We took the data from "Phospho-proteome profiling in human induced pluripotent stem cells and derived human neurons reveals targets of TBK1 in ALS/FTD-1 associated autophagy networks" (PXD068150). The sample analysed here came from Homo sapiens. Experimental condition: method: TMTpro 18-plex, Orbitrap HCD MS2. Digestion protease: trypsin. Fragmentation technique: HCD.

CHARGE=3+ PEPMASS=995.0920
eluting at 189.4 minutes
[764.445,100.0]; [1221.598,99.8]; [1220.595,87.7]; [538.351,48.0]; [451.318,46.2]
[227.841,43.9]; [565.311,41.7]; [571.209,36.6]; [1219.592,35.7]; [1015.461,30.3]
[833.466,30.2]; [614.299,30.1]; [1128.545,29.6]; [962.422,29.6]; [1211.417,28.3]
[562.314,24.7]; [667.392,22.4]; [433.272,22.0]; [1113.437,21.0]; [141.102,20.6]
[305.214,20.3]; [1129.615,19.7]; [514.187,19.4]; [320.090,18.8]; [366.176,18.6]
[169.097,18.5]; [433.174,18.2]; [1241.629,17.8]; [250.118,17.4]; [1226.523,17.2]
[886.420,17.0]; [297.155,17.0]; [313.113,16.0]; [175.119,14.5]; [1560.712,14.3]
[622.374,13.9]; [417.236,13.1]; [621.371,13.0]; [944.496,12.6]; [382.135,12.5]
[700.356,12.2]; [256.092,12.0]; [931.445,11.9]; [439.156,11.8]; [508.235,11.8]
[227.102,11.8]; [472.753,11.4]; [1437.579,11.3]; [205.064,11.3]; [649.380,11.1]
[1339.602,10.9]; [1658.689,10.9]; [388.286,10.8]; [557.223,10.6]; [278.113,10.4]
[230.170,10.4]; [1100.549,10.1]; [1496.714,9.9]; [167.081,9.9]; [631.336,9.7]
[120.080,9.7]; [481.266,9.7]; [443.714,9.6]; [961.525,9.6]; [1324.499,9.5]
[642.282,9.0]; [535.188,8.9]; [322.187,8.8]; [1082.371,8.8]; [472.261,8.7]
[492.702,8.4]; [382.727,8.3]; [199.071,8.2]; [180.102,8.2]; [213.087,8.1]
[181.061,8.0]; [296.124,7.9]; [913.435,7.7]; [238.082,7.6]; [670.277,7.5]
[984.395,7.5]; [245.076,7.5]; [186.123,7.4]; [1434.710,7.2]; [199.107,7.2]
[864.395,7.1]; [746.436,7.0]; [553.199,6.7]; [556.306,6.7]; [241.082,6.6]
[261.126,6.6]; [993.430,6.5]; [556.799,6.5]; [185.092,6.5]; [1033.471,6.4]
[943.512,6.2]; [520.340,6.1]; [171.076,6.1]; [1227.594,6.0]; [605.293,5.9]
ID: [TMTpro]-QES[Phospho]S[Phospho]GEEIIM[Oxidation]GDPAQS[Phospho]PESK[TMTpro]
Chance of being right: 98%
Formula: C102[13C]14H192N25[15N]4O53P3S | Calculated mass: 2982.2505 Da | Precursor mass error: +1.2 ppm | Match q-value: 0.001 | Protein: Zinc finger protein 629 (ZNF629, Q9UEG4) | Location: 37-56 | Measured neutral mass: 2982.254 Da
Fragment matches: 764.445 y4; 538.351 y2; 451.318 y1; 565.311 y8-H3PO4^2; 833.466 y5-H3PO4; 614.299 y8^2; 962.422 precursor-H3PO4^3; 1211.417 b7; 562.314 b2; 667.392 y3; 433.272 b1; 1113.437 b7-H3PO4; 305.214 cleaved tag; 1129.615 y8-H3PO4; 320.090 internal M[Oxidation]GD; 433.174 internal IM[Oxidation]GD; 1226.523 b8-H3PO4; 297.155 internal PAQ; 417.236 y5-H3PO4^2; 931.445 y5; 1437.579 b9; 649.380 y3-H2O; 1339.602 b9-H3PO4; 1658.689 b12-H3PO4; 631.336 b3-H3PO4; 481.266 y6-H3PO4^2; 961.525 y6-H3PO4; 1324.499 b8; 1082.371 b6; 382.727 y4^2; 913.435 y5-H2O; 984.395 b6-H3PO4; 746.436 y4-H2O; 520.340 y2-H2O; 1227.594 y8; 605.293 y8-H2O^2